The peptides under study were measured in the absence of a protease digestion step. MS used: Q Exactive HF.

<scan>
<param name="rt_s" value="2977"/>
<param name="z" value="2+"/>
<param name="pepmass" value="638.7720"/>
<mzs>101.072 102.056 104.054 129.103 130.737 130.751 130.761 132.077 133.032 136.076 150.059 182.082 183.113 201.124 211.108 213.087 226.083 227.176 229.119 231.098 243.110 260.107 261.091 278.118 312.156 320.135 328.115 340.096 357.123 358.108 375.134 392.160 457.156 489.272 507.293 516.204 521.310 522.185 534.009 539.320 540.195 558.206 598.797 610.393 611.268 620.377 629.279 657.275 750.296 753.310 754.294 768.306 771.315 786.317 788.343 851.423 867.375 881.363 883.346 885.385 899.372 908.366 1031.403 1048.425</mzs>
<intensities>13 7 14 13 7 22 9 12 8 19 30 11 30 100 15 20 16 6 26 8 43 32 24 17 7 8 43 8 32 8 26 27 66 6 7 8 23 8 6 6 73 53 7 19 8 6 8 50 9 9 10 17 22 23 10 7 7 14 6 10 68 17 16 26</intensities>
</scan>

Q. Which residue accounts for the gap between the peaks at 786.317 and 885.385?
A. The residue matching the gap of 99.068 is valine (V), residue mass 99.068.

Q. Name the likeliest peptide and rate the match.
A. {"EVPDDETVNQM": 0.99}

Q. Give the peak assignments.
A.
ion	m/z
a2	201.124
PDDE internal	457.156
PDDET internal	558.206
PDDETV internal	657.275
PDD internal	328.115
y2-H2O	260.107
y1	150.059
y3	392.160
b2	229.119
y9	1048.425
y3-NH3	375.134
y2-NH3	261.091
b7	786.317
b7-H2O	768.306
y2	278.118
y9-NH3	1031.403
b2-H2O	211.108
immonium M	104.054
immonium Q	101.072
b8	885.385
a1	102.056
b8-H2O	867.375
VPD internal	312.156

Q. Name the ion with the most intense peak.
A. Ion: a2. m/z: 201.124. Corresponds to the first 2 residues (EV), charge 1+, minus CO.